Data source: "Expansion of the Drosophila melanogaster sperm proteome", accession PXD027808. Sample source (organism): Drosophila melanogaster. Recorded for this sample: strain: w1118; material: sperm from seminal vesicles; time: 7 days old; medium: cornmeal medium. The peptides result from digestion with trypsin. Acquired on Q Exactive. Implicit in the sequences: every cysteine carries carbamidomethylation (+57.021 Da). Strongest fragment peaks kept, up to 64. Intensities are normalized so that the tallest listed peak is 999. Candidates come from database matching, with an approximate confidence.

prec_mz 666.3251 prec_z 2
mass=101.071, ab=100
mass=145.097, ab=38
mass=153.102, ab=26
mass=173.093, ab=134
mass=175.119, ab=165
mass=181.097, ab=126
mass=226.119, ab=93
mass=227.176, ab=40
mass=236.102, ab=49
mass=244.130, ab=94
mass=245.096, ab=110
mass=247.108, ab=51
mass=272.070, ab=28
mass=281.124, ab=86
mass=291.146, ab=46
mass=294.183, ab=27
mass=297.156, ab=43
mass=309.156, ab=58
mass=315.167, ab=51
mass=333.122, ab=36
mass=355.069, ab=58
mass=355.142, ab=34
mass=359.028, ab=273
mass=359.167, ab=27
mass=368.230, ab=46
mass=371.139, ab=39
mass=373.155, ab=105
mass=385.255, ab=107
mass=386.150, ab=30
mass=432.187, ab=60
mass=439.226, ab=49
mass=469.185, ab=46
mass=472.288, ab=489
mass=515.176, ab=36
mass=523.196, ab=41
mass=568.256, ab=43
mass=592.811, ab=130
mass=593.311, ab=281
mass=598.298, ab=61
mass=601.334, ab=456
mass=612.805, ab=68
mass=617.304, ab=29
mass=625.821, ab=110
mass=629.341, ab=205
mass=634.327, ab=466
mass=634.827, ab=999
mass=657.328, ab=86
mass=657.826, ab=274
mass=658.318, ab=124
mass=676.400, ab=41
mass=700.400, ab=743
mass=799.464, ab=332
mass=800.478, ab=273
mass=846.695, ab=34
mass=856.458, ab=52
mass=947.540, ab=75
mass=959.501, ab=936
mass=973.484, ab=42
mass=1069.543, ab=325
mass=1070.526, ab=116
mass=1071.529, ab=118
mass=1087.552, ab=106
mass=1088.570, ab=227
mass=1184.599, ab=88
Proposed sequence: M(+15.99)PQCVVESPLR (99%)
Chemical formula: C55H94N16O18S2
Calculated mass: 1330.6373 Da
Bonds covered: 9 of 10
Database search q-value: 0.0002
Neutral mass: 1330.636 Da
Residues the ladder does not order: P9-L10
Fragment matches:
175.119: y1
385.255: y3
472.288: y4
601.334: y5
700.400: y6
799.464: y7
959.501: y8
1087.552: y9
1184.599: y10
592.811: y10^2
245.096: b2
373.155: b3
368.230: y3-NH3
1069.543: y9-H2O
1070.526: y9-NH3
181.097: b2-CH4SO
309.156: b3-CH4SO
355.142: b3-H2O
469.185: b4-CH4SO
515.176: b4-H2O
568.256: b5-CH4SO
634.327: prec-CH4SO^2
657.328: prec-H2O^2
226.119: internal-PQ
386.150: internal-PQC
101.071: immonium Q
1071.529: y9-NH3 M+1